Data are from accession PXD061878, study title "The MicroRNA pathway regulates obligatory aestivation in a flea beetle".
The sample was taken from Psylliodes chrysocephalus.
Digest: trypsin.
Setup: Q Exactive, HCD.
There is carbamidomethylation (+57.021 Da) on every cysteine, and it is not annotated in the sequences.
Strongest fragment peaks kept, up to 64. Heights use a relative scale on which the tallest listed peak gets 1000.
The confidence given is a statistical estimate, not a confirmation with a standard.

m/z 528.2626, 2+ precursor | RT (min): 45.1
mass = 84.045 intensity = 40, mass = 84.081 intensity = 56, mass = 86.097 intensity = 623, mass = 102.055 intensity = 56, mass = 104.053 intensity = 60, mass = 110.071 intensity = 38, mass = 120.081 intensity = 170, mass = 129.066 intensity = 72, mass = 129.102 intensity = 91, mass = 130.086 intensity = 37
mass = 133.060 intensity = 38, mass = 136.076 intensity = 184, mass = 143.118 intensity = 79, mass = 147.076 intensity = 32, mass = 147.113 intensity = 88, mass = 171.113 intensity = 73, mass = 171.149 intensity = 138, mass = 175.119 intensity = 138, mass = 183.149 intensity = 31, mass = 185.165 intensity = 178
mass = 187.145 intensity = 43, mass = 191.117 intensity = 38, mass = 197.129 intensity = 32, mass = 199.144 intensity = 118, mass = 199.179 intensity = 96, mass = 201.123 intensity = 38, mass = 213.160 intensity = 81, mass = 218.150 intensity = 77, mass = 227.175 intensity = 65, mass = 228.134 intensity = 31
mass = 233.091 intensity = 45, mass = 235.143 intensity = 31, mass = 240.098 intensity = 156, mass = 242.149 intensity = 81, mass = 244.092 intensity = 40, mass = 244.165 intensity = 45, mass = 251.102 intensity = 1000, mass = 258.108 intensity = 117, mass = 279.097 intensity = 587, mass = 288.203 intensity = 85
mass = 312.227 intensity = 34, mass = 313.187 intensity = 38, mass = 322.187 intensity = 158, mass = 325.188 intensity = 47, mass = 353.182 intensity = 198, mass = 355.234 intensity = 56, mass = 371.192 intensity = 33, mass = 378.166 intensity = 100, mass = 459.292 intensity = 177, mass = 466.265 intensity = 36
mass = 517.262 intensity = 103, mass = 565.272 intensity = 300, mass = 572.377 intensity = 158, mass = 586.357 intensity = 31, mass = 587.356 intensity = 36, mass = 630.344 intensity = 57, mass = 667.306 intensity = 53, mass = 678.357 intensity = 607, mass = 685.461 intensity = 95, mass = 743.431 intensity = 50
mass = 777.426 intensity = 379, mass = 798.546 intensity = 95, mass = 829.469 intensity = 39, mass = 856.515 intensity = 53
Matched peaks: 175.119 y1, 322.187 y2, 565.272 y4, 678.357 y5, 777.426 y6, 279.097 b2, 378.166 b3, 251.102 a2, 185.165 internal VL-CO, 213.160 internal VL, 228.134 internal LN, 244.092 internal NE, 84.045 immonium E-H2O, 86.097 immonium L/I, 102.055 immonium E, 120.081 immonium F, 136.076 immonium Y
Hits: {"DYVLNEFR": 0.98}
Theoretical neutral mass: 1054.5084 Da; Precursor mass error: +2.2 ppm; Intensity explained: 59%; From protein: RNA helicase (PSYICH_LOCUS13647, A0A9P0D328); Residues whose order the peaks leave open: D1-Y2, N5-E6
Probable second peptide in the scan: EQLLIGAIAK (2+), giving 147.113 y1, 218.150 y2, 258.108 b2, 371.192 b3, 459.292 y5, 572.377 y6, 685.461 y7, 798.546 y8